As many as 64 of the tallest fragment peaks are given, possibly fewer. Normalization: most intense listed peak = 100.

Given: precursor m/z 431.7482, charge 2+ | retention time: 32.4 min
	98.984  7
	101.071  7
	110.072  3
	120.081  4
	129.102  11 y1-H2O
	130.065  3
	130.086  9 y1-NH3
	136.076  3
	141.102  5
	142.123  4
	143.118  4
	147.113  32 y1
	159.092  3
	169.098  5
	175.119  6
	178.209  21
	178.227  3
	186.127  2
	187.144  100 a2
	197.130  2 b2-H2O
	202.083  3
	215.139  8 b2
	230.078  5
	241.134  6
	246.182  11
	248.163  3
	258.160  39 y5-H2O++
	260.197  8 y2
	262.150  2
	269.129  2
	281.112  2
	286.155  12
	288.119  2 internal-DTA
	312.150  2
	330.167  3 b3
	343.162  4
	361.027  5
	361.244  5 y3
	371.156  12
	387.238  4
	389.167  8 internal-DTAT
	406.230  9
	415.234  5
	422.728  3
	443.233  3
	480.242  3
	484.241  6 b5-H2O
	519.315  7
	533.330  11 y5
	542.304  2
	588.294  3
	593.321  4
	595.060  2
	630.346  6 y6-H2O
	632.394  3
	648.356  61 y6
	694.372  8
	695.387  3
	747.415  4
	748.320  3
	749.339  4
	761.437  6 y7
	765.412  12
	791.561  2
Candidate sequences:
  TIDTATLK: 0.99
Modifications: none; Theoretical neutral mass: 861.4807 Da; Precursor error: +1.3 ppm; Matched intensity: 58%; Bonds covered: 6 of 7; Observed mass: 861.482 Da

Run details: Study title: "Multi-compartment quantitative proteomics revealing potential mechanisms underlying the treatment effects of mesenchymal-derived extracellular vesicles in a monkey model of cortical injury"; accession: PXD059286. The sample was obtained from Macaca mulatta. Sample conditions: material: depleted plasma; health: cortical injury of primary motor cortex; time: 14 days after injury (before second infusion). Digestion protease: trypsin. Spectra from Orbitrap Fusion Lumos, fragmentation method HCD.